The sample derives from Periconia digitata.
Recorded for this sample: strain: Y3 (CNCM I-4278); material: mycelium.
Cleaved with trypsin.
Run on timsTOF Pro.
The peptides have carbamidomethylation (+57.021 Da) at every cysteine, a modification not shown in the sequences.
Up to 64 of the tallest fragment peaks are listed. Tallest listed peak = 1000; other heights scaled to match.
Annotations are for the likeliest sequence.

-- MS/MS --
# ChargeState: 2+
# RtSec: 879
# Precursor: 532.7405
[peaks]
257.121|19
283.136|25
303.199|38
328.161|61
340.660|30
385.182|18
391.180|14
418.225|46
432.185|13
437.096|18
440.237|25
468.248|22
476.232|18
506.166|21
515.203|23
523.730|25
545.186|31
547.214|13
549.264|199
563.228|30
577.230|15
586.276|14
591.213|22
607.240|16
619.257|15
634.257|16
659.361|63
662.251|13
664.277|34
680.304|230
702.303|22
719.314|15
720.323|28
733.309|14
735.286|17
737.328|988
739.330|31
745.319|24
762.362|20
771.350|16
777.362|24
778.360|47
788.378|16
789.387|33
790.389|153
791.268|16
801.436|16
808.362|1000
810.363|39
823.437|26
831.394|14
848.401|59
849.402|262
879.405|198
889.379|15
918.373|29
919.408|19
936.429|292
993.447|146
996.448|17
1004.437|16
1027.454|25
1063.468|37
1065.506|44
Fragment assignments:
303.199  y3
418.225  y4
549.264  y5
680.304  y6
340.660  y6²⁺
737.328  y7
808.362  y8
879.405  y9
936.429  y10
993.447  y11
257.121  b4
328.161  b5
385.182  b6
918.373  b11
719.314  y7-H2O
919.408  y10-NH3
523.730  parent-H2O²⁺
Peptide call: AGGAAGMMDGVK, probability 99%
Elemental formula: C42H73N13O15S2
Mass error: -11.8 ppm
Backbone bonds with an ion: 10 of 11
Stretches of unproven order: G10-V11